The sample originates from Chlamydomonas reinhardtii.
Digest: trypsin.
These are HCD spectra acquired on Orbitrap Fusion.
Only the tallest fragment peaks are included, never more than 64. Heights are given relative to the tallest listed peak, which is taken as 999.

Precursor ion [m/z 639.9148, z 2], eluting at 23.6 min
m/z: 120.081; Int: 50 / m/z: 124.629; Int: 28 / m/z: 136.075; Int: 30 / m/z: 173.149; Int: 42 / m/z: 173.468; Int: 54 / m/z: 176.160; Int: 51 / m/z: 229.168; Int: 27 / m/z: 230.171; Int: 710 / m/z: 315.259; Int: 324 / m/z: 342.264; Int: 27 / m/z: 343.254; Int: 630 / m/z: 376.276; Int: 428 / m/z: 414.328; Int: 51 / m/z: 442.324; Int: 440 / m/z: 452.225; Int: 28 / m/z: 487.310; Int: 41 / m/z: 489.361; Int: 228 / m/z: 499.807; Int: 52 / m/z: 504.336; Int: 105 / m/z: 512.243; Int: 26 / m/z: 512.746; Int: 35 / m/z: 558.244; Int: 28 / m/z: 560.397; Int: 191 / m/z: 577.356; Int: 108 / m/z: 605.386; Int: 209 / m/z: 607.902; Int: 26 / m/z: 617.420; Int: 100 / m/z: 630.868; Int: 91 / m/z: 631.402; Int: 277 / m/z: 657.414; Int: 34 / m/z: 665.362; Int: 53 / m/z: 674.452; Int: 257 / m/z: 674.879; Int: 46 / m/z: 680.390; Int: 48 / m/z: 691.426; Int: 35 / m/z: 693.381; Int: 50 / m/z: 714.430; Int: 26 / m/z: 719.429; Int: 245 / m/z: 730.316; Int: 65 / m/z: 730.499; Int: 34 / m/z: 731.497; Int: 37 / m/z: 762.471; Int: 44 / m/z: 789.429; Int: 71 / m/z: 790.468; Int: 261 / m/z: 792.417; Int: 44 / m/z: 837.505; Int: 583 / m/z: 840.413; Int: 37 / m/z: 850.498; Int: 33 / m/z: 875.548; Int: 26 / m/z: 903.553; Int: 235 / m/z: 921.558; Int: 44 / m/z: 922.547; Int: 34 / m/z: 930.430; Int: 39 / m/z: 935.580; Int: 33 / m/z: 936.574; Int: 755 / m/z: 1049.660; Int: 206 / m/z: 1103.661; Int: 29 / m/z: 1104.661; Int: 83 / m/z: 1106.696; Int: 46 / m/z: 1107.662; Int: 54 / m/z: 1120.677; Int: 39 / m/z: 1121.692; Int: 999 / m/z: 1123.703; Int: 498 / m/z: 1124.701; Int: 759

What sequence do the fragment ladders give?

Charge 2+ and m/z 639.9148 put the neutral mass of the precursor at 1277.815 Da.

y ladder (C-terminus first), start = water + proton (19.018):
y1 376.276: +357.258 = K(+229.16)
y2 489.361: +113.085 = L/I
y3 560.397: +71.036 = A
y5 837.505: +277.108 = a gap consistent with N + Y
y6 936.574: +99.069 = V
The gap from the last y ion to the whole peptide (MH+) is 342.25, which corresponds to L/I with the terminal +229.16

Reading from the N-terminal end, the b series starts at a proton (1.007):
b1 343.254: +342.247 = L/I with the terminal +229.16
b2 442.324: +99.070 = V
b3 605.386: +163.062 = Y
b4 719.429: +114.043 = N
b5 790.468: +71.039 = A
b6 903.553: +113.085 = L/I
(MH+ - H2O) less the final b ion: 357.26 = K(+229.16)

Matched peptide: (tmt)-IVYNALK(tmt). Calculated mass: 1277.811 Da. The steps do not tell L from I, so the letters chosen there are not shown by the ladders.

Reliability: 99%
Annotated peaks:
  376.28 y1
  489.36 y2
  560.40 y3
  837.51 y5
  936.57 y6
  343.25 b1
  442.32 b2
  605.39 b3
  719.43 b4
  790.47 b5
  903.55 b6
  657.41 y4-NH3
  315.26 a1
  414.33 a2
  762.47 a5
  631.40 prec-NH3 2+
  136.08 imm Y
  230.17 cleaved tag
Apparently also in the isolation window: (tmt)-ALYPEDASIYDNYR (3+), giving y3 452.23, b3 577.36, y5 730.32, y7 930.43